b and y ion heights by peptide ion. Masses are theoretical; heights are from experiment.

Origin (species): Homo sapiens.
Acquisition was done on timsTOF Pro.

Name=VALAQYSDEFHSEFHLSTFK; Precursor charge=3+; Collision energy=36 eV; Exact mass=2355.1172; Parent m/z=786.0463
355.2340[17] <b4>,
395.2289[43] <y3>,
482.2609[41] <y4>,
483.2926[48] <b5>,
595.3450[32] <y5>,
616.8066[54] <y10^2+>,
732.4039[42] <y6>,
733.3879[26] <b7>,
848.4149[17] <b8>,
855.8915[52] <y14^2+>,
879.4723[40] <y7>,
937.4232[100] <y15^2+>,
937.9390[52] <b16^2+>,
977.4575[21] <b9>,
1001.4525[27] <y16^2+>,
1008.5149[35] <y8>,
1036.9711[45] <y17^2+>,
1093.5131[5] <y18^2+>,
1095.5470[29] <y9>,
1124.5259[20] <b10>,
1129.0316[63] <y19^2+>,
1232.6058[54] <y10>,
1624.7278[21] <b14>

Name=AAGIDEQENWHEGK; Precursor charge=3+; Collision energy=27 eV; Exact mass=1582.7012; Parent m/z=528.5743
333.1768[68] <y3>,
470.2358[37] <y4>,
626.2731[43] <b11^2+>,
636.2680[52] <y10^2+>,
656.3151[72] <y5>,
692.8101[100] <y11^2+>,
721.3207[67] <y12^2+>,
770.3580[49] <y6>,
899.4006[40] <y7>,
1027.4592[22] <y8>,
1156.5018[34] <y9>,
1271.5287[37] <y10>

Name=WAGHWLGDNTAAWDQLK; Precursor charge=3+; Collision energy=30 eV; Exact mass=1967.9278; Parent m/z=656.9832
388.2554[25] <y3>,
416.2216[49] <y7^2+>,
452.2041[18] <b4>,
462.2116[37] <b8^2+>,
503.2824[47] <y4>,
519.2330[54] <b9^2+>,
569.7569[45] <b10^2+>,
605.2755[26] <b11^2+>,
638.2834[34] <b5>,
689.3617[100] <y5>,
751.3674[14] <b6>,
760.3988[80] <y6>,
808.3889[18] <b7>,
827.9023[6] <y14^2+>,
831.4359[51] <y7>,
856.4130[28] <y15^2+>,
891.9315[51] <y16^2+>,
923.4159[11] <b8>,
932.4836[16] <y8>,
1037.4587[22] <b9>,
1046.5265[30] <y9>,
1138.5065[20] <b10>,
1218.5750[32] <y11>,
1280.5807[12] <b12>,
1331.6591[19] <y12>

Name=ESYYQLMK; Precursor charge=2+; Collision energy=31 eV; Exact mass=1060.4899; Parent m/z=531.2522
391.2374[98] <y3>,
519.2960[63] <y4>,
682.3593[61] <y5>,
784.3512[64] <b6>,
845.4226[62] <y6>,
932.4546[100] <y7>